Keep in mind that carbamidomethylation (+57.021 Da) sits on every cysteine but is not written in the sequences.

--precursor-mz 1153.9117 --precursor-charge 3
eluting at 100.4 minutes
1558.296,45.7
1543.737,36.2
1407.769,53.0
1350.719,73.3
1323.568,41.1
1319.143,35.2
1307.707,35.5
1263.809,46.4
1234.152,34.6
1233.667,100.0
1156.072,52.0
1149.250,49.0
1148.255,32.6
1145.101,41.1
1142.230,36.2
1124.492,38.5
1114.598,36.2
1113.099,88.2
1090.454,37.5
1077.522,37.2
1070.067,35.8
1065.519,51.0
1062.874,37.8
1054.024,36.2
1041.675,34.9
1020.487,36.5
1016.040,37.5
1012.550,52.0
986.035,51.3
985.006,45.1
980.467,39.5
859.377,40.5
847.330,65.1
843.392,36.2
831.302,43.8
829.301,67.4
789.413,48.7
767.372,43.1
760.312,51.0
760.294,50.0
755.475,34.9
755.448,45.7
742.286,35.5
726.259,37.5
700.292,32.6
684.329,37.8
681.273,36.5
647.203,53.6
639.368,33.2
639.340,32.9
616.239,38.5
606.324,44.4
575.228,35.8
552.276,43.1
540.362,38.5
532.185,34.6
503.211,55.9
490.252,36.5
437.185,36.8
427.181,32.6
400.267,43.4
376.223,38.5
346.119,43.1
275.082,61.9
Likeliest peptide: CSPGEDLSFLESNSVDLITIATALHWLDVEK [high]
Elemental formula: C153H239N37O52S
Error: +6.3 ppm
Matched intensity: 16%
Cleavages seen: 9 of 30
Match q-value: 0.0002
Ion assignments:
1558.296,45.7 y28^2
1543.737,36.2 ?
1407.769,53.0 y25^2
1350.719,73.3 ?
1323.568,41.1 ?
1319.143,35.2 ?
1307.707,35.5 y23^2
1263.809,46.4 ?
1234.152,34.6 y22^2
1233.667,100.0 ?
1156.072,52.0 ?
1149.250,49.0 ?
1148.255,32.6 ?
1145.101,41.1 ?
1142.230,36.2 ?
1124.492,38.5 ?
1114.598,36.2 ?
1113.099,88.2 y20^2
1090.454,37.5 ?
1077.522,37.2 ?
1070.067,35.8 ?
1065.519,51.0 ?
1062.874,37.8 ?
1054.024,36.2 ?
1041.675,34.9 ?
1020.487,36.5 ?
1016.040,37.5 ?
1012.550,52.0 y18^2
986.035,51.3 ?
985.006,45.1 ?
980.467,39.5 ?
859.377,40.5 ?
847.330,65.1 ?
843.392,36.2 ?
831.302,43.8 ?
829.301,67.4 ?
789.413,48.7 y6
767.372,43.1 ?
760.312,51.0 ?
760.294,50.0 ?
755.475,34.9 ?
755.448,45.7 ?
742.286,35.5 ?
726.259,37.5 ?
700.292,32.6 ?
684.329,37.8 ?
681.273,36.5 ?
647.203,53.6 ?
639.368,33.2 ?
639.340,32.9 ?
616.239,38.5 ?
606.324,44.4 y10^2
575.228,35.8 ?
552.276,43.1 ?
540.362,38.5 ?
532.185,34.6 ?
503.211,55.9 ?
490.252,36.5 y4
437.185,36.8 ?
427.181,32.6 ?
400.267,43.4 ?
376.223,38.5 ?
346.119,43.1 ?
275.082,61.9 ?

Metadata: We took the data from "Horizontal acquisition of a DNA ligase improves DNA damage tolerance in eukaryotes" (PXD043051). The origin of the sample is Adineta vaga. Sample conditions: material: whole animal soluble protein extract. The sample was digested using trypsin. These spectra were measured on timsTOF Pro.